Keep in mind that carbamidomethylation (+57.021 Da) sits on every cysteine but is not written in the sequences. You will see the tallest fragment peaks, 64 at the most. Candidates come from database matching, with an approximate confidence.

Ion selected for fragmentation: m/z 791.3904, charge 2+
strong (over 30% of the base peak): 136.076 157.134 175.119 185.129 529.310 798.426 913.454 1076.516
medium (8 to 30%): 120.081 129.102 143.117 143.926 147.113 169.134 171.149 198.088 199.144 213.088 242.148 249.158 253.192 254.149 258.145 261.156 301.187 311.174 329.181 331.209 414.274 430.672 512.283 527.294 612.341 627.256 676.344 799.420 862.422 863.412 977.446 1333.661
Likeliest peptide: LASGLYDWM[Oxidation]PTGVR (secure, 99%)
Modifications: oxidation on M9
Molecular formula: C71H108N18O21S
Calculated mass: 1580.7657 Da
Intensity explained: 65%
Bond coverage: 8 of 13
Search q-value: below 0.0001
Protein's organism: Proteus mirabilis
Peak assignments: imm. Y at 136.076; a(2) at 157.134; y(1) at 175.119; b(2) at 185.129; b(3)-H2O at 254.149; int. SGL at 258.145; a(4) at 301.187; b(4)-H2O at 311.174; b(4) at 329.181; y(3) at 331.209; y(5)-NH3 at 512.283; y(5) at 529.310; y(6) at 676.344; y(7)-CH4SO at 798.426; y(7) at 862.422; y(8)-CH4SO at 913.454; y(8) at 977.446; y(9)-CH4SO at 1076.516

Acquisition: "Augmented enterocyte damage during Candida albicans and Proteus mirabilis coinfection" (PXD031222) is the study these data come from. The study covers Candida albicans and Proteus mirabilis HI4320. Experimental condition: strain: HI4320; medium: KBM cell culture medium; treatment: none (unconditioned medium); time: 5 h. Protease for the digest: trypsin. Spectra from Q Exactive HF.